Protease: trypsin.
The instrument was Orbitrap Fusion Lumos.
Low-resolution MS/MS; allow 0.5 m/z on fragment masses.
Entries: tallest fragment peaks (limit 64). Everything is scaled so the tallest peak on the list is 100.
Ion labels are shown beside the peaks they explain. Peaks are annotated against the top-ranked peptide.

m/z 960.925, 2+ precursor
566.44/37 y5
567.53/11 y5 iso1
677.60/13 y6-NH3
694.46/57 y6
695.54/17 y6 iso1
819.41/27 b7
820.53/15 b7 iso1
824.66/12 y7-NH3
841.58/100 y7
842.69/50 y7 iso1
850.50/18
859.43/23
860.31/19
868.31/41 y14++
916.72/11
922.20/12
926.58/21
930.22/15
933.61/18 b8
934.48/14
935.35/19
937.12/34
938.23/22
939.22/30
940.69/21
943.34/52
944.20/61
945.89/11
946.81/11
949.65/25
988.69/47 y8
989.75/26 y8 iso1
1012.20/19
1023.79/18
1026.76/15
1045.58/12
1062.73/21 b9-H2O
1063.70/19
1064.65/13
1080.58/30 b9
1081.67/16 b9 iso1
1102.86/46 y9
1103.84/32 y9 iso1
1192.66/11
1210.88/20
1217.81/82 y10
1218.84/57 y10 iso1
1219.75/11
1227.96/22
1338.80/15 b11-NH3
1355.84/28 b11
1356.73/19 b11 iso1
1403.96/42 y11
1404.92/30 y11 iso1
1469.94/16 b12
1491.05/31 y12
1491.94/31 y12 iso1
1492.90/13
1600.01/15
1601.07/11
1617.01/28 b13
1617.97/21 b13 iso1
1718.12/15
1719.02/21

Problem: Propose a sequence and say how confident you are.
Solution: SVDESWDNFFQNFTGK, very high, 99%